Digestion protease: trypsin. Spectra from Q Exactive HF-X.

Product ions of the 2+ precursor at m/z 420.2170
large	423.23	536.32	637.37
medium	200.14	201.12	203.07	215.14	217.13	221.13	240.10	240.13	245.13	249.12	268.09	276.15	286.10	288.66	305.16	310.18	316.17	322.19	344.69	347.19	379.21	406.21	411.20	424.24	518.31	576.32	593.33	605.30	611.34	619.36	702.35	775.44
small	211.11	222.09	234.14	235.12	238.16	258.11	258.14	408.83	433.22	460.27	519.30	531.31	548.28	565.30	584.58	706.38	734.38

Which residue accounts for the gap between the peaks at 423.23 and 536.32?
The gap is 113.09, which matches leucine or isoleucine (L/I), residue mass 113.08.

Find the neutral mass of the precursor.
By the relation M = (m/z − 1.00728) × 2, M is 838.419 Da.

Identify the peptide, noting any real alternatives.
1. DSTLTFR [0.95]

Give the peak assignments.
y2 322.19, y3 423.23, y4 536.32, y5 637.37, b2 203.07, y2-NH3 305.16, y3-NH3 406.21, y4-H2O 518.31, y4-NH3 519.30, y5-H2O 619.36, y5-H2O^2 310.18, y6-H2O 706.38, b3-H2O 286.10, int. TL 215.14

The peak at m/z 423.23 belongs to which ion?
The m/z 423.23 peak is y3, meaning the last 3 residues (TFR), charge 1+.

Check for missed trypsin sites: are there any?
No missed sites.

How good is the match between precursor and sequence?
Theory gives m/z 420.2165; the error is then +1.1 ppm.

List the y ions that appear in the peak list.
y2, y3, y4 and y5.